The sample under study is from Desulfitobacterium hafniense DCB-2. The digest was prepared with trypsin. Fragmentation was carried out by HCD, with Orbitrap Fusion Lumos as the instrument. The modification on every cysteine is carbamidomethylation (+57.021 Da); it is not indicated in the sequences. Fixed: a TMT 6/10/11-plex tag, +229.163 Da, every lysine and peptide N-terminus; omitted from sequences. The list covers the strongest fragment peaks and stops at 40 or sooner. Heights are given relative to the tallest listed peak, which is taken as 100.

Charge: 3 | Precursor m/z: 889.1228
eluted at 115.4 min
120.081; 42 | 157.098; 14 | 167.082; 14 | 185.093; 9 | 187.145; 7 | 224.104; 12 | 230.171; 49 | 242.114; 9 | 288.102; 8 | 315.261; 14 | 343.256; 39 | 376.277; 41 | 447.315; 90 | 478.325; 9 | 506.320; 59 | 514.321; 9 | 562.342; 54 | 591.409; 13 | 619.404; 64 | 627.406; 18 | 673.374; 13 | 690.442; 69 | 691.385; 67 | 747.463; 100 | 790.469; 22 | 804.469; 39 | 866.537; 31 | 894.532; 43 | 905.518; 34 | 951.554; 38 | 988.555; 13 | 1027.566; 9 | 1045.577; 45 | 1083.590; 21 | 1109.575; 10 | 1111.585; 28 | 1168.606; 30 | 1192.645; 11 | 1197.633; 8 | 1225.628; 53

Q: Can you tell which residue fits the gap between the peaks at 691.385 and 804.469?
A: The gap equals 113.084 and corresponds to leucine or isoleucine (L/I), which has a residue mass of 113.084.

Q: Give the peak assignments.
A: 120.081 (imm(F)) | 157.098 (int(PS-CO)) | 167.082 (int(PS-H2O)) | 185.093 (int(PS)) | 224.104 (int(GPS-H2O)) | 230.171 (tag ion) | 242.114 (int(GPS)) | 315.261 (a1) | 343.256 (b1) | 376.277 (y1) | 447.315 (y2) | 478.325 (a2) | 506.320 (b2) | 562.342 (y3) | 591.409 (a3) | 619.404 (b3) | 673.374 (y4-H2O) | 690.442 (b4) | 691.385 (y4) | 747.463 (b5) | 804.469 (y5) | 866.537 (a6) | 894.532 (b6) | 905.518 (y6) | 951.554 (b7) | 988.555 (y7-CH4SO) | 1045.577 (y8-CH4SO) | 1083.590 (a8) | 1109.575 (y8) | 1111.585 (b8) | 1168.606 (b9) | 1192.645 (y9-CH4SO) | 1197.633 (a10) | 1225.628 (b10)

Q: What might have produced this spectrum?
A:
- LYLAGFGCGGPSFGM(+15.99)TLEDAK, near certain, 99%

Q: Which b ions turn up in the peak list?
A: b1, b2, b3, b4, b5, b6, b7, b8, b9 and b10.